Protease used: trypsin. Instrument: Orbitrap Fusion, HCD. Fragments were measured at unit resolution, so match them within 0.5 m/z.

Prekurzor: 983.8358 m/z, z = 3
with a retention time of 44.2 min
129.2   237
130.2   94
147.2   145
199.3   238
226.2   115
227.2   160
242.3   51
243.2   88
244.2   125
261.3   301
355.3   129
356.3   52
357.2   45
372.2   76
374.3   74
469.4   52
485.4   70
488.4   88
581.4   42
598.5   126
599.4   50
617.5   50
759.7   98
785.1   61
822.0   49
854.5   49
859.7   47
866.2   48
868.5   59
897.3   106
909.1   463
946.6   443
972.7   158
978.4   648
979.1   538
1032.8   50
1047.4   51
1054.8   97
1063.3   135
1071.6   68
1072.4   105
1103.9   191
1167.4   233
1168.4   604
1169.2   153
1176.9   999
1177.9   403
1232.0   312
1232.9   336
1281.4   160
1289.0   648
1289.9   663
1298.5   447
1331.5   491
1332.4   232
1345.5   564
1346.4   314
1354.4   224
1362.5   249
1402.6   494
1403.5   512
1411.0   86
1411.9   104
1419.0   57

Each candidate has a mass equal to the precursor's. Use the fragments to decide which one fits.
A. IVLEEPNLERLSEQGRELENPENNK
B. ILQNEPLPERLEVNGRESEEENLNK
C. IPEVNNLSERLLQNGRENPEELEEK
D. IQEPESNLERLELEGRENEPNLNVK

B. Matched b and y ions per candidate: 7 for A, 21 for B, 3 for C and 8 for D.

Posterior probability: 0.99
Assigned peaks: 129.2 (y1-H2O), 147.2 (y1), 199.3 (a2), 227.2 (b2), 243.2 (y2-H2O), 244.2 (y2-NH3), 261.3 (y2), 355.3 (b3), 374.3 (y3), 469.4 (b4), 488.4 (y4), 598.5 (b5), 617.5 (y5), 759.7 (y13 2+), 785.1 (y20 3+), 897.3 (b23 3+), 946.6 (y24 3+), 1071.6 (y18 2+), 1167.4 (b20 2+), 1176.9 (y20 2+), 1232.0 (b21 2+), 1289.0 (b22 2+), 1298.5 (y22 2+), 1345.5 (b23 2+), 1362.5 (y23 2+), 1402.6 (b24 2+), 1419.0 (y24 2+)